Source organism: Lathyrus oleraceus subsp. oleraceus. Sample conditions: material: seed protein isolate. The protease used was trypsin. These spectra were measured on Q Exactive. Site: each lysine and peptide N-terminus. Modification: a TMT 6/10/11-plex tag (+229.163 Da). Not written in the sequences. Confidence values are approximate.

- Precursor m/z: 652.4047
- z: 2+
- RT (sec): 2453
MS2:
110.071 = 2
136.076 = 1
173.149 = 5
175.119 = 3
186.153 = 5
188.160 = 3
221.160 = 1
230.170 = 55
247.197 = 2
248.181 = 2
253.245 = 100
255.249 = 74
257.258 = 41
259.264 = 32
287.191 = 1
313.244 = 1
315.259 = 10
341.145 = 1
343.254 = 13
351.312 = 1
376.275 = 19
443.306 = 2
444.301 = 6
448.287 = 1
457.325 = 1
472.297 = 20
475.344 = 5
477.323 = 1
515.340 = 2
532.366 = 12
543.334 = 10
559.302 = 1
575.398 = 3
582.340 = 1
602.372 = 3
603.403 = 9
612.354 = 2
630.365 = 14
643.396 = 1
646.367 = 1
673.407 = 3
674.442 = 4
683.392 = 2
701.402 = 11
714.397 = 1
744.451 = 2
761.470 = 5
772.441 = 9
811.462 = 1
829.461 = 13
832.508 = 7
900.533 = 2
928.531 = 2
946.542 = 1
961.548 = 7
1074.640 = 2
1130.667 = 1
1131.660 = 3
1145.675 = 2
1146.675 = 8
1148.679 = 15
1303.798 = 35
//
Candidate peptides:
- LEASAAGVK (0.99)
Modifications: only the fixed ones; Monoisotopic mass: 1302.7913 Da; Precursor mass error: +2.7 ppm; Bonds covered: 8 of 8; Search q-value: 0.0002; Protein's organism: Pisum sativum; Precursor neutral mass: 1302.795 Da
Marked peaks:
376.28	y1
475.34	y2
532.37	y3
603.40	y4
674.44	y5
761.47	y6
832.51	y7
961.55	y8
343.25	b1
472.30	b2
543.33	b3
630.37	b4
701.40	b5
772.44	b6
829.46	b7
928.53	b8
744.45	y6-NH3
612.35	b4-H2O
683.39	b5-H2O
315.26	a1
444.30	a2
515.34	a3
602.37	a4
673.41	a5
900.53	a8
643.40	prec-H2O^2
1303.80	prec
230.17	cleaved tag